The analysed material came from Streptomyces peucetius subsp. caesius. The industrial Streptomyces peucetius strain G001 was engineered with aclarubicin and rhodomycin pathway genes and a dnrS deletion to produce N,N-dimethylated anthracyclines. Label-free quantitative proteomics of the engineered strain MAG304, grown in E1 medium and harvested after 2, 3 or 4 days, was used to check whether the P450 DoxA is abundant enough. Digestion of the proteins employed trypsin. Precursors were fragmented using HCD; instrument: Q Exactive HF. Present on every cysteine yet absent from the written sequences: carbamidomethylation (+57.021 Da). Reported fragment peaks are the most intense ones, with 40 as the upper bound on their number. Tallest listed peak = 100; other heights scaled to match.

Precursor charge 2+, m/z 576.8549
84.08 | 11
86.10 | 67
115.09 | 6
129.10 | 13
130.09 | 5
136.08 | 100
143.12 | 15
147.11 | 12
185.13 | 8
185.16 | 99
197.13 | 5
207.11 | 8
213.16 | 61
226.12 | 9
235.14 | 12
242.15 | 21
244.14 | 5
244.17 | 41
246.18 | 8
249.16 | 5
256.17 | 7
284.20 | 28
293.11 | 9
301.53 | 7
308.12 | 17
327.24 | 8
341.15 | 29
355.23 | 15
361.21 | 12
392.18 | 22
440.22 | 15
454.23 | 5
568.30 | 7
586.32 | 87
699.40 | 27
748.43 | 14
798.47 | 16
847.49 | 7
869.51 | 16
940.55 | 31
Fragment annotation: a2 = 185.16, y5 = 586.32, imm(L/I) = 86.10, b2 = 213.16, y9 = 940.55, internal PQD = 341.15, b3 = 284.20, y6 = 699.40, internal AAV = 242.15, y8 = 869.51, y7 = 798.47, b4 = 355.23, internal PQDV = 440.22, y1-H2O = 129.10, y1 = 147.11, y3 = 361.21, imm(K-NH3) = 84.08, internal PQ = 226.12, y2 = 246.18, internal LA = 185.13, a4 = 327.24, internal LAA = 256.17, y5-H2O = 568.30, internal LPQD = 454.23, y1-NH3 = 130.09
Candidate: VLAAVLPQDVK
Probability: 99%
Chemical formula: C53H93N13O15; Calculated mass: 1151.6914 Da; Error: +3.3 ppm; Matched intensity: 69%; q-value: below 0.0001; Protein: 3-isopropylmalate dehydrogenase (leuB, A0ABY6IC86); Protein positions: 26-36; Taxon: Streptomyces peucetius; Measured neutral mass: 1151.695 Da; Order not fixed by the main ion series: V1-L2, P7-Q8